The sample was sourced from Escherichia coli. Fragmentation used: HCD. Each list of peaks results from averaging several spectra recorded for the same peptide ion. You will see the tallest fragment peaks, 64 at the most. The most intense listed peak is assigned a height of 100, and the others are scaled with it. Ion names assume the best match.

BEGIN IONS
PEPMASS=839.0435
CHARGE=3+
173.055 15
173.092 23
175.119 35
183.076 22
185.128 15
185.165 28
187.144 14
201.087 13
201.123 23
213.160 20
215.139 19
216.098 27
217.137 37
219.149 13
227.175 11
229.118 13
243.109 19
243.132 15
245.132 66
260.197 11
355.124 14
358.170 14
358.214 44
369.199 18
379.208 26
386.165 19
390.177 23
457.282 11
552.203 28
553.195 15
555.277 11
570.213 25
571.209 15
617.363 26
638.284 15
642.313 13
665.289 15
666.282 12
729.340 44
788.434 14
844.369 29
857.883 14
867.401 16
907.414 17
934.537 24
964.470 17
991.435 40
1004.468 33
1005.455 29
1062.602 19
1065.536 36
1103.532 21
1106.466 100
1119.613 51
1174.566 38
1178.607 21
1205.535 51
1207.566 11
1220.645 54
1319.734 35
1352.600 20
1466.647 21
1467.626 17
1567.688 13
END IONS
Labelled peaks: 173.09: a2, 175.12: y1, 183.08: b2-H2O, 201.09: b2, 355.12: b4-H2O, 369.20: y3, 555.28: y4, 642.31: y5, 729.34: y6, 844.37: y7, 857.88: y14++, 907.41: y15++, 991.44: y8, 1106.47: y9, 1205.54: y10, 1352.60: y11, 1466.65: y12, 1467.63: y12 isotope, 1567.69: y13
Sequence: EAGDN(deam)TIVFTNFVDFDSSWGHR
Conf.: probable
Calculated monoisotopic mass: 2514.1088 Da; Share of listed intensity explained: 33%; Organism: Escherichia coli